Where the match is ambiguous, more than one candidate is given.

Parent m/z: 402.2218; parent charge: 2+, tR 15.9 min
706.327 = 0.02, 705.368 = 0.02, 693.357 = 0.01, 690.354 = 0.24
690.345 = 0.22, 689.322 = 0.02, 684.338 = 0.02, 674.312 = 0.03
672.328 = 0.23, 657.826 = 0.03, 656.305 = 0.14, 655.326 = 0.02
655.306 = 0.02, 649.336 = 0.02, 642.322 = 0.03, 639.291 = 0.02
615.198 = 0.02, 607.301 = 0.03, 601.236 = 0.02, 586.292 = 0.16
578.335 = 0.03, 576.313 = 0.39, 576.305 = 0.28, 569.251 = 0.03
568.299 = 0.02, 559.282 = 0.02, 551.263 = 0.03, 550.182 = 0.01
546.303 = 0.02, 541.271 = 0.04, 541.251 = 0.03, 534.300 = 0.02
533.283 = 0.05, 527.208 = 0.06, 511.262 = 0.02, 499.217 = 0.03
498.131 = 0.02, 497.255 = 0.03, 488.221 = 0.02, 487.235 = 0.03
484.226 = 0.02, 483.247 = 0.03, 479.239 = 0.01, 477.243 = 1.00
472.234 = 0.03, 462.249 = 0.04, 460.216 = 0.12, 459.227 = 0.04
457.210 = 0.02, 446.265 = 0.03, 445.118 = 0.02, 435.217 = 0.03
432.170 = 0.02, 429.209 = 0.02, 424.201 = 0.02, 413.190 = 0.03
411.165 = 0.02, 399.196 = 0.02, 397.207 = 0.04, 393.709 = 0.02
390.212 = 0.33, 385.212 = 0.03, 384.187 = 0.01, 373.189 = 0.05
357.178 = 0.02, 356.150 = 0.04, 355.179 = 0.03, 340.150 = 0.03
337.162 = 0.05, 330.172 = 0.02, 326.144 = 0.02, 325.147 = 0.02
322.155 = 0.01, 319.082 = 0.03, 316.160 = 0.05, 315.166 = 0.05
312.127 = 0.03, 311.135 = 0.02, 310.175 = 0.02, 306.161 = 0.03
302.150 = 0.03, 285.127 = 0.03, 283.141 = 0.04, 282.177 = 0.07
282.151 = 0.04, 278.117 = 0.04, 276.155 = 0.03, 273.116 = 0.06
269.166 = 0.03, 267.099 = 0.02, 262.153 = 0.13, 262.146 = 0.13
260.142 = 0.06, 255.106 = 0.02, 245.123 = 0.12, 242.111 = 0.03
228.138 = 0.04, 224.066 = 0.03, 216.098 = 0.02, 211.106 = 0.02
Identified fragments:
477.243 y5
576.313 y6
390.212 y4
690.354 y7
262.153 y2
460.216 y5-NH3
245.123 y2-NH3
316.160 y3-NH3
315.166 int(VSGA)
373.189 y4-NH3
397.207 b4-NH3
459.227 y5-H2O
228.138 b2
216.098 int(SGA)
559.282 y6-NH3
310.175 b3-NH3
211.106 b2-NH3
393.709 prec-NH3(2+)
Best hit: LNVSGASR
Chance of being right: 99%
PTMs: none
Intensity explained: 45%
Cleavages seen: 5 of 7
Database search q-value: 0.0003
Taxon: Caulobacter vibrioides
Order not fixed by the main ion series: G5-A6, S7-R8

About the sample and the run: The sample analysed here came from Caulobacter vibrioides NA1000. Sample conditions: strain: NA1000; material: whole cells. The protein sample was treated with trypsin for digestion. Instrument | timsTOF Pro.